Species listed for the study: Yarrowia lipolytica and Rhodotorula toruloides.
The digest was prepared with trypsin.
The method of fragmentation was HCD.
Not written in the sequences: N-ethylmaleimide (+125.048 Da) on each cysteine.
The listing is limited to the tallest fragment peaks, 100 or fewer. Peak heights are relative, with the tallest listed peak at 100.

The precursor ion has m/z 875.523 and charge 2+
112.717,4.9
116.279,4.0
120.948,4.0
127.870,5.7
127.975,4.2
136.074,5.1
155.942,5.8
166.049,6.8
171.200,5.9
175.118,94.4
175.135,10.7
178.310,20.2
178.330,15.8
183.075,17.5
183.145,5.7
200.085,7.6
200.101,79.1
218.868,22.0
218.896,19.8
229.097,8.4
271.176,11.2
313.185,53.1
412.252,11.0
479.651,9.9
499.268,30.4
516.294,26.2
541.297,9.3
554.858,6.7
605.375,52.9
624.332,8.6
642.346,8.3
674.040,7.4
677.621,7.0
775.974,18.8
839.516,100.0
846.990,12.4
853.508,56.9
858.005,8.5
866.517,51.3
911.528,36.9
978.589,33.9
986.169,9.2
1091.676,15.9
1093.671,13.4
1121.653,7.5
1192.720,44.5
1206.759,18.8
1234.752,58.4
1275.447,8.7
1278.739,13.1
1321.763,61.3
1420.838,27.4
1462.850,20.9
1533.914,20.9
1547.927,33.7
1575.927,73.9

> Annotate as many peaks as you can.
839.52 → y7+
175.12 → y1+
200.10 → b2+
1575.93 → b14+
1321.76 → y11-NH3+
1234.75 → b11+
313.19 → b3+
605.38 → y10++
866.52 → precursor-H2O++
1192.72 → y10-NH3+
911.53 → b8+
978.59 → y8-NH3+
1547.93 → a14+
499.27 → y4-NH3+
1420.84 → y12-NH3+
516.29 → y4+
1462.85 → b13+
1533.91 → y13-NH3+
1206.76 → a11+
775.97 → y13++
183.08 → b2-NH3+
1091.68 → y9-NH3+
1093.67 → a10+
271.18 → y2-NH3+
412.25 → b4+
541.30 → b5+
624.33 → b6-H2O+
642.35 → b6+
1121.65 → b10+
554.86 → y9++

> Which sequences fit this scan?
{"AQLVETIRPILPMIR": "99%"}